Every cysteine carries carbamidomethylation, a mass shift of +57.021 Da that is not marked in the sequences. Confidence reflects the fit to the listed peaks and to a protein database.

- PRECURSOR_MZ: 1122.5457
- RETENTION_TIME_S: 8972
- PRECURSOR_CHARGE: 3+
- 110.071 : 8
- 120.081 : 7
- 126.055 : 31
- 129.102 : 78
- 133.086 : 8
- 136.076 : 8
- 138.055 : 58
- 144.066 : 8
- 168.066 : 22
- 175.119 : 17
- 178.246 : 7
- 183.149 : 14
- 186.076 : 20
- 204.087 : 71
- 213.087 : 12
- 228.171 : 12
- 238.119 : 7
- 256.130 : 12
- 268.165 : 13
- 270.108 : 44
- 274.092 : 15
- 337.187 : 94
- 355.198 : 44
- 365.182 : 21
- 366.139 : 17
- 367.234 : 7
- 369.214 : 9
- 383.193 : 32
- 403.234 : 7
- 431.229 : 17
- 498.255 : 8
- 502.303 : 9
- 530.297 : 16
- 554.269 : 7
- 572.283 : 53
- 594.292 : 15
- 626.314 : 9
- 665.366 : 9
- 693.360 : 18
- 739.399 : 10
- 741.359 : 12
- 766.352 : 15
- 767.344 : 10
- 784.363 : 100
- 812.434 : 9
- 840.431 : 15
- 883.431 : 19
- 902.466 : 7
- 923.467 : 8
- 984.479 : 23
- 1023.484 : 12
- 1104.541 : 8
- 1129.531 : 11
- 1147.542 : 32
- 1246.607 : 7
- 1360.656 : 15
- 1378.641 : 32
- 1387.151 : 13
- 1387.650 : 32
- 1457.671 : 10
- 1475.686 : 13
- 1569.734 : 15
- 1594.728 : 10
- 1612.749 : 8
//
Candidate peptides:
#1 KVPDGLPSALEQLYMEHN[Ammonia-loss]NVYTVPDSYFR | 35%
#2 anything else | 65%
Peak annotations: 110.07 -> immonium H; 120.08 -> immonium F; 136.08 -> immonium Y; 175.12 -> y1; 228.17 -> b2; 238.12 -> internal-PSA-H2O; 256.13 -> internal-PSA; 268.17 -> internal-GLP; 270.11 -> internal-PDG; 355.20 -> internal-GLPS; 369.21 -> internal-LPSA; 383.19 -> internal-PDGL; 498.26 -> internal-PSALE; 554.27 -> y4-H2O; 572.28 -> y4; 626.31 -> internal-PSALEQ; 766.35 -> y6-H2O; 767.34 -> y6-NH3; 784.36 -> y6; 883.43 -> y7; 984.48 -> y8; 1129.53 -> y9-H2O; 1147.54 -> y9; 1246.61 -> y10; 1360.66 -> y11; 1378.64 -> y23++; 1457.67 -> y12; 1569.73 -> y27++; 1594.73 -> y13

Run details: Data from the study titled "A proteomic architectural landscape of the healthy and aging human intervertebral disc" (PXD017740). The sample was sourced from Homo sapiens. Sample conditions: material: intervertebral disc; extract: 4M guanidine hydrochloride extract, tryptic peptides; fraction: high pH reversed-phase fraction 2. Protein digestion was performed with trypsin. These are HCD spectra acquired on Orbitrap Fusion Lumos.